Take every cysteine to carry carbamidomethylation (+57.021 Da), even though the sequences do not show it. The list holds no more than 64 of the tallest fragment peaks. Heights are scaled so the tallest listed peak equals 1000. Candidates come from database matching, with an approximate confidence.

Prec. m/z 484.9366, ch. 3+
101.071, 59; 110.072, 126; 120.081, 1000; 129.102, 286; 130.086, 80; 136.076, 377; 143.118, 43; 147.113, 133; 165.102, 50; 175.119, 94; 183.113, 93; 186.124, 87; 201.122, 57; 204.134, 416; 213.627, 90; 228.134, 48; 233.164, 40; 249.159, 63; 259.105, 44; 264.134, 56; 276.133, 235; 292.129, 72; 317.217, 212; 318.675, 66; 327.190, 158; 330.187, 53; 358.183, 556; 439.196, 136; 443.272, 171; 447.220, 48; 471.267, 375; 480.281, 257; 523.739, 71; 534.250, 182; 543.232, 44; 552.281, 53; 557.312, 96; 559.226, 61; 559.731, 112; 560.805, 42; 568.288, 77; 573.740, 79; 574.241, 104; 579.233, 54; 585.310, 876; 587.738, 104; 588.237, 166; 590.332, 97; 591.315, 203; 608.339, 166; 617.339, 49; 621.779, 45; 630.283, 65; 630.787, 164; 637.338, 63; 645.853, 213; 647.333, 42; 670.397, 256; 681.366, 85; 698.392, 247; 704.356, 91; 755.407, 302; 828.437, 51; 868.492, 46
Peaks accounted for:
| m/z | ion |
|---|---|
| 147.113 | y1 +K |
| 204.134 | y2 +G |
| 317.217 | y3 +I |
| 480.281 | y4 +Y |
| 608.339 | y5 +Q |
| 755.407 | y6 +F |
| 868.492 | y7 +I |
| 358.183 | b3 +RSN |
| 471.267 | b4 +L |
| 585.310 | b5 +N |
| 698.392 | b6 +I |
| 129.102 | y1-H2O |
| 130.086 | y1-NH3 |
| 186.124 | y2-H2O |
| 591.315 | y5-NH3 |
| 568.288 | b5-NH3 |
| 681.366 | b6-NH3 |
| 828.437 | b7-NH3 |
| 330.187 | a3 |
| 443.272 | a4 |
| 557.312 | a5 |
| 670.397 | a6 |
| 228.134 | internal-NL |
| 264.134 | internal-QY-CO |
| 276.133 | internal-FQ |
| 292.129 | internal-QY |
| 439.196 | internal-FQY |
| 552.281 | internal-IFQY |
| 101.071 | Imm-Q |
| 120.081 | Imm-F |
| 136.076 | Imm-Y |
ID: RSNLNIFQYIGK [confident, 99%]
Modifications: none
Precursor mass error: -0.4 ppm
Matched intensity: 71%
Bonds covered: 9 of 11
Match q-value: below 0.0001
Protein's organism: Mus musculus
Precursor neutral mass: 1451.788 Da
Order taken from the database: R1-N3

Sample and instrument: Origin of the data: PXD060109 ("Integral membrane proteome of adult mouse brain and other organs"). Species sampled: Mus musculus. Digestion of the proteins employed trypsin.